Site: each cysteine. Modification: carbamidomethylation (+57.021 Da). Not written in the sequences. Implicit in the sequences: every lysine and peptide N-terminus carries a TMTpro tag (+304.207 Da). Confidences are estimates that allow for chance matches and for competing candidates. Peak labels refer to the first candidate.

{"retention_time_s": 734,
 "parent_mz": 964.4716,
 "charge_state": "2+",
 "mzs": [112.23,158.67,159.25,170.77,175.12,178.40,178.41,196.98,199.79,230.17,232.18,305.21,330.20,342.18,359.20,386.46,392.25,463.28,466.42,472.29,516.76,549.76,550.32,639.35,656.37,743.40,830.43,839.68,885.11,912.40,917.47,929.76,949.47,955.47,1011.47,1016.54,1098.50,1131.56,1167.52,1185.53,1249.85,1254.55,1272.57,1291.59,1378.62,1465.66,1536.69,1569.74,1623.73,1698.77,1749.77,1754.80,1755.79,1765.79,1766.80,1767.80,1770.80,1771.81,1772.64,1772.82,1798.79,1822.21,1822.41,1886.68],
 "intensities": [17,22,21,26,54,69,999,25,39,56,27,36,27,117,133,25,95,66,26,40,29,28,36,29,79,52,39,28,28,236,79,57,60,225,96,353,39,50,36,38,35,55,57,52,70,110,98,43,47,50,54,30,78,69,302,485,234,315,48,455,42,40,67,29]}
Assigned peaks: 175.12 (y1), 305.21 (intact tag), 342.18 (y3-NH3), 359.20 (y3), 392.25 (b1), 463.28 (b2), 472.29 (y4), 550.32 (b3), 639.35 (y6-NH3), 656.37 (y6), 743.40 (y7), 830.43 (y8), 912.40 (b6), 917.47 (y9), 955.47 (precursor-H2O^2), 1011.47 (b7), 1016.54 (y10), 1098.50 (b8), 1131.56 (y11), 1167.52 (b9-H2O), 1185.53 (b9), 1254.55 (b10-H2O), 1272.57 (b10), 1291.59 (y12), 1378.62 (y13), 1465.66 (y14), 1536.69 (y15), 1569.74 (b13)
Rank 1: SASSCDVSSSPSLPSR (prob. 99%)
Molecular formula: C71[13C]7H131N21[15N]2O31S
Monoisotopic mass: 1926.9278 Da
Precursor mass error: +0.5 ppm
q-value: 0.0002
Protein match: GATOR1 complex protein DEPDC5 (DEPDC5, O75140)
Protein's organism: Homo sapiens
Precursor neutral mass: 1926.929 Da
Order taken from the database: P11-S12, P14-S15

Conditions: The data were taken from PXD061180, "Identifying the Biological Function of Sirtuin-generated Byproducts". The origin of the sample is Homo sapiens. Sample conditions: strain: HCT116; material: cell lysate; extract: soluble fraction after 48-58 °C heat gradient; multiplexed treatments: water control, O-acetyl-ADP-ribose, ADP-ribose, nicotinamide, NAD, AMP (1 mM each). Digestion was done with trypsin. Tandem mass spectra were obtained on Orbitrap Fusion Lumos by means of HCD fragmentation.